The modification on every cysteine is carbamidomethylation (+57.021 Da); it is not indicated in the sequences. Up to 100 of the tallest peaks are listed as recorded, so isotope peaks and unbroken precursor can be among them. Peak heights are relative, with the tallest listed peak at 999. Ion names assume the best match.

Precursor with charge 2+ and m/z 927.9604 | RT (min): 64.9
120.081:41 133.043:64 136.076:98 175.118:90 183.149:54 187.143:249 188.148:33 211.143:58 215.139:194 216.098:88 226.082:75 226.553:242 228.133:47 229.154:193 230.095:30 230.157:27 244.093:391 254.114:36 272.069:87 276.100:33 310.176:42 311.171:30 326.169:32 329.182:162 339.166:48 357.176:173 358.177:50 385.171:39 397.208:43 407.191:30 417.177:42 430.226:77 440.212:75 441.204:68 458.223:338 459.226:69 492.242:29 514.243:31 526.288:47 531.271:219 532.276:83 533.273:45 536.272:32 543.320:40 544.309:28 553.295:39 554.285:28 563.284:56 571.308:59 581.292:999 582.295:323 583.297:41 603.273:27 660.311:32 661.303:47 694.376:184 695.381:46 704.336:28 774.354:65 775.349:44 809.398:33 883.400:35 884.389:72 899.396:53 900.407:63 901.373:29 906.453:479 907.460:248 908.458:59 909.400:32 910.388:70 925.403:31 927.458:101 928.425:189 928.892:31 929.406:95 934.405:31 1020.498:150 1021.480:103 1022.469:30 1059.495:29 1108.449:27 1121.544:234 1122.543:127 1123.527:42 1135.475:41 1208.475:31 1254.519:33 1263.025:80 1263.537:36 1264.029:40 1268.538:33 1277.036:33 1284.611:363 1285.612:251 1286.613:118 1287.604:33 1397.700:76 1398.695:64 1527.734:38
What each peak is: y2 (310.176); y3 (397.208); y5 (581.292); y6 (694.376); y7 (809.398); y8 (906.453); y9 (1020.498); y10 (1121.544); y11 (1284.611); y12 (1397.700); b2 (215.139); b3 (329.182); b4 (458.223); b5 (571.308); y5-H2O (563.284); b3-H2O (311.171); b4-H2O (440.212); b5-H2O (553.295); b5-NH3 (554.285); b14-H2O (1527.734); a2 (187.143); a4 (430.226); internal IP-CO (183.149); internal IP (211.143); internal TN (216.098); internal NE-H2O (226.082); internal LN (228.133); internal NE (244.093); internal PDI (326.169); internal LNE-H2O (339.166); internal LNE (357.176); internal IYTN (492.242); imm. Y (136.076); a2 isotope (188.148); internal LNE isotope (358.177); b4 isotope (459.226); y5 isotope (582.295); y5 2nd isotope (583.297); y6 isotope (695.381); y8 isotope (907.460); y8 2nd isotope (908.458); y10 isotope (1122.543); y11 isotope (1285.612); y11 2nd isotope (1286.613); y12 isotope (1398.695)
Match: TLNEIYTNPDIPSSYK
Probability correct: 0.99
Formula: C83H127N19O29
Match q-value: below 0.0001
Protein match: ABC-type dipeptide transport system, periplasmic component (Ferpe_1837, H9UEE5)
Residues: 124-139
Species: Fervidobacterium pennivorans
Precursor neutral mass: 1853.906 Da
Termini: one end was not made by the enzyme

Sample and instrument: Species sampled: Fervidobacterium pennivorans DSM 9078. The sample: strain: DSM 9078; genome: CP003260. Proteins were cut into peptides with trypsin. Acquisition was done on Orbitrap Exploris 480.